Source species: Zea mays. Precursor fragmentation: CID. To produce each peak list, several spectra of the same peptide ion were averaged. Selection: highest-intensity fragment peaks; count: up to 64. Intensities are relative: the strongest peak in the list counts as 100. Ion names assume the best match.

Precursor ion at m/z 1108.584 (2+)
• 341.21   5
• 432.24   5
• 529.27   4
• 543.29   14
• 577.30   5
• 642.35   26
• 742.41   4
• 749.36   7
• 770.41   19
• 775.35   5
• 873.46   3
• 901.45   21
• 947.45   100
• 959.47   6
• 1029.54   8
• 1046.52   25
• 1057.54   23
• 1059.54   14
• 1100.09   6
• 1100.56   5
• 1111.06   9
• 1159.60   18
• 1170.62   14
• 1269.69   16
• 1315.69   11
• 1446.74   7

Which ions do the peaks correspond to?
577.30 = y(5), 749.36 = y(7), 947.45 = y(9), 1046.52 = y(10), 1159.60 = y(11), 1315.69 = y(13), 341.21 = b(3), 543.29 = b(5), 642.35 = b(6), 770.41 = b(7), 901.45 = b(8), 1057.54 = b(10), 1170.62 = b(11), 1269.69 = b(12), 742.41 = a(7), 873.46 = a(8), 1029.54 = a(10)

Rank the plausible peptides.
VLQAMVQMGVLVPTGDMTAVR
Estimated probability: 0.99

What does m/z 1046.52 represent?
m/z 1046.52 is labelled y(10), which refers to the last 10 residues (VPTGDMTAVR), charge 1+.